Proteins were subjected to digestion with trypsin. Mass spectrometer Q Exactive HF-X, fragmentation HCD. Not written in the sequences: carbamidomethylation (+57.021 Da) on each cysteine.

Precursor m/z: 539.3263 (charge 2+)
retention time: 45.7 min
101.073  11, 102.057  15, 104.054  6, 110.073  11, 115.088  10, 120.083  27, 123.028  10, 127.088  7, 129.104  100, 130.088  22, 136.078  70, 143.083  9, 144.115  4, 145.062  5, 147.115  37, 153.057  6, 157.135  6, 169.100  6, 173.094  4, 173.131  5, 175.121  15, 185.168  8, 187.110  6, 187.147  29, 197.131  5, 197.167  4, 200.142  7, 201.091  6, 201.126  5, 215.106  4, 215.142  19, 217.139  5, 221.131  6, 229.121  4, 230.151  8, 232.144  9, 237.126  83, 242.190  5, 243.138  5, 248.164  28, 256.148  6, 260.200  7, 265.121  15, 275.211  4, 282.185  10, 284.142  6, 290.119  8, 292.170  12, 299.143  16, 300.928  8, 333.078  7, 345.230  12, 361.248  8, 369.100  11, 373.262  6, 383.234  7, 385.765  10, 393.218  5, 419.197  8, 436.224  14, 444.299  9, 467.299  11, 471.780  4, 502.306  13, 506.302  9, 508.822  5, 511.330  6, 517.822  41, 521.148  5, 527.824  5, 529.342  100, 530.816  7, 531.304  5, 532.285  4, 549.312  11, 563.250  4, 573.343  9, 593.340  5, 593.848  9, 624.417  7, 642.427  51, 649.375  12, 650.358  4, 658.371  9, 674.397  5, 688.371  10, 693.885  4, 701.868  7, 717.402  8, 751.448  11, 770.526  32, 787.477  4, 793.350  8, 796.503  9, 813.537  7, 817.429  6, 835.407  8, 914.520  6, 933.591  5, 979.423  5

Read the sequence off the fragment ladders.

For precursor m/z 539.3263 and charge 2+: neutral mass 1076.638 Da.

The y ladder begins at 19.018 (water plus a proton) and is read from the C-terminus:
y1 147.115: +128.097 = K
y2 248.164: +101.049 = T
y3 361.248: +113.084 = L/I
y5 529.342: +168.094 = possibly A + P (order not shown)
y6 642.427: +113.085 = L/I
y7 770.526: +128.099 = K
y8 933.591: +163.065 = Y
Gap between the last y ion and the whole peptide (MH+): 144.05 = possibly G + S (order not shown)

For the b series, read from the N-terminus and start from a proton (1.007):
b? 145.062: +144.055 = possibly G + S (order not shown)
b? 436.224: +291.162 = possibly K + Y (order not shown)
b? 549.312: +113.088 = L/I
b? 717.402: +168.090 = possibly A + P (order not shown)
From the final b ion to the whole peptide (MH+ minus water): 342.23 = an unread stretch

These singly charged ions give only part of the sequence: <gap 144.055>YKL<gap 168.090>LTK. Read L as L or I.

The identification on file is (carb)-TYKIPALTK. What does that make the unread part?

- (carb)-T: calculated 144.053, observed 144.055
- PA: calculated 168.090, observed 168.090
Calculated mass 1076.623 Da; observed 1076.638 Da.

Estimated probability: 90%
Annotation: 129.104 (y1-18), 130.088 (y1-17), 136.078 (Y immonium), 145.062 (b1), 147.115 (y1), 230.151 (y2-18), 248.164 (y2), 282.185 (int(IPA)), 290.119 (b2-18), 361.248 (y3), 383.234 (int(PALT)), 385.765 (y7^2+), 419.197 (b3-17), 436.224 (b3), 467.299 (y8^2+), 502.306 (int(YKIP)), 511.330 (y5-18), 529.342 (y5), 530.816 (precursor-17^2+), 531.304 (b4-18), 532.285 (b4-17), 549.312 (b4), 624.417 (y6-18), 642.427 (y6), 717.402 (b6), 770.526 (y7), 933.591 (y8)